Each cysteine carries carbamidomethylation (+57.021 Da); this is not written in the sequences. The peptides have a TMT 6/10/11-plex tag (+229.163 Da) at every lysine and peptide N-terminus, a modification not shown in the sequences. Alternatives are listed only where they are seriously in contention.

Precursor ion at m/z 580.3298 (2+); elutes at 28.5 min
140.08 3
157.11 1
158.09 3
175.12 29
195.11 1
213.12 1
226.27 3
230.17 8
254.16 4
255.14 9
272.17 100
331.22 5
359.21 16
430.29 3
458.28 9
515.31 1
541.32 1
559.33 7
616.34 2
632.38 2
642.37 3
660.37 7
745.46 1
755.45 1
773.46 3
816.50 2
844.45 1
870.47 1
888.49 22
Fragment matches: 157.11 [y1-H2O] | 158.09 [y1-NH3] | 175.12 [y1] | 230.17 [intact tag] | 254.16 [y2-H2O] | 255.14 [y2-NH3] | 272.17 [y2] | 331.22 [a1] | 359.21 [b1] | 430.29 [a2] | 458.28 [b2] | 541.32 [b3-H2O] | 559.33 [b3] | 632.38 [a4] | 642.37 [b4-H2O] | 660.37 [b4] | 745.46 [a5] | 755.45 [b5-H2O] | 773.46 [b5] | 870.47 [b6-H2O] | 888.49 [b6]
Candidate sequences:
1) EVTTIDPR | 99%
Calculated monoisotopic mass: 1158.6447 Da
Precursor error: +0.3 ppm
Intensity explained: 94%
Bond coverage: 7 of 7
Protein: ATP-dependent RNA helicase DHX8 (DHX8, Q14562)
Location: 1164-1171
Organism: Homo sapiens
Neutral mass: 1158.645 Da

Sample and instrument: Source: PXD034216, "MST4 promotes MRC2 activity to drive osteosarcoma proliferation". Organism(s): Homo sapiens. The sample: strain: SaOS-2; material: osteosarcoma cells; tmt mix: MST4 overexpression and empty vector control, three replicates each. The peptides come from proteins digested with trypsin. These are HCD spectra acquired on Orbitrap Fusion.